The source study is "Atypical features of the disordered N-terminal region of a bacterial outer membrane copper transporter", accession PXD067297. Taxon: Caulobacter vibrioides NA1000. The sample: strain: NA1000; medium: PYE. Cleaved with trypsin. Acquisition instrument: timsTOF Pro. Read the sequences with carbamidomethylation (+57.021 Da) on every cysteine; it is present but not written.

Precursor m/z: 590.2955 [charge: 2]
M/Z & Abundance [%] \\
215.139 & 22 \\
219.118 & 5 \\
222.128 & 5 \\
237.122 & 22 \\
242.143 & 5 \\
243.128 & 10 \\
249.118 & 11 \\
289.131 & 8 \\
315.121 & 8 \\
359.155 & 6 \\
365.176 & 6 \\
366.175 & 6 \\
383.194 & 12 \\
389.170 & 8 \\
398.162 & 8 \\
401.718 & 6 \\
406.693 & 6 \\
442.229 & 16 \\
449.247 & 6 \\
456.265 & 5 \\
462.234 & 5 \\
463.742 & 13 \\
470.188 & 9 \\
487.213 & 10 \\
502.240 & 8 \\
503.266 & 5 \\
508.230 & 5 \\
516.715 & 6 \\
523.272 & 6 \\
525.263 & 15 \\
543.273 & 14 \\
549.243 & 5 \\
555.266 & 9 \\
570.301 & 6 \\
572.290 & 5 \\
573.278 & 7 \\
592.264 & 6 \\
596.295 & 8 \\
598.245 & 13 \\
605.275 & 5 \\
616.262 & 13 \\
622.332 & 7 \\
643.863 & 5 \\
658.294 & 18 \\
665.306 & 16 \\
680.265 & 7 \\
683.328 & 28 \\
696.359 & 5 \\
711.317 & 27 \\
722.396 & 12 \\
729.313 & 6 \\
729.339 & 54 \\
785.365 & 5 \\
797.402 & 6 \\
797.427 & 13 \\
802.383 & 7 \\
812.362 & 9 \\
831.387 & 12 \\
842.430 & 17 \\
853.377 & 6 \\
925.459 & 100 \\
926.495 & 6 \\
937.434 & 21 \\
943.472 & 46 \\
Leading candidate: IEQATDALTFA
Est. probability: 0.99
Precursor mass error: -4.6 ppm; Intensity explained: 45%; Bonds covered: 6 of 10; Protein: Outer membrane protein assembly factor BamA (bamA, A0A0H3C9L0); Residues: 317-327; Precursor neutral mass: 1178.576 Da; Peptide ends: one end was not made by the enzyme; Residues the ladder does not order: I1-A4, F10-A11
Ions assigned:
- 925.459: b9-H2O
- 729.339: b7
- 943.472: b9
- 711.317: b7-H2O
- 237.122: y2
- 215.139: a2
- 658.294: b6
- 842.430: b8
- 442.229: b4
- 525.263: b5-H2O
- 543.273: b5
- 359.155: internal-ATDA